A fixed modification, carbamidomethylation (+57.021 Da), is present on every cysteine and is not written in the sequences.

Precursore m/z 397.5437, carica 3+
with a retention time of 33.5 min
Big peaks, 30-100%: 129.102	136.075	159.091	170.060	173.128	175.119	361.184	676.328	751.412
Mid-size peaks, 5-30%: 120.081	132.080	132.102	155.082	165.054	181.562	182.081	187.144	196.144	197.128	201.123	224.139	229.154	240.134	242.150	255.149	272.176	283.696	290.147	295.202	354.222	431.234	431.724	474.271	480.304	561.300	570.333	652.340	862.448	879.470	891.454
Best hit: WISKDSLADR (confidence 99%)
PTMs: none
Calculated mass: 1189.6091 Da
Share of listed intensity explained: 23%
Bond coverage: 7 of 9
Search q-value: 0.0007
From protein: Heterogeneous nuclear ribonucleoprotein U-like protein 2 (HNRNPUL2, Q1KMD3)
Protein positions: 388-397
Organism: Homo sapiens
Order not shown by the fragments: W1-I2, S3-K4
Peak annotations: Imm-W = 159.091, y1 = 175.119, a2 = 272.176, y2 = 290.147, y3 = 361.184, y4 = 474.271, y5 = 561.300, y6 = 676.328, y8 = 891.454

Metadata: The biological material was derived from Homo sapiens. Digestion: chymotrypsin. Fragmentation was carried out by HCD, with Orbitrap Eclipse as the instrument.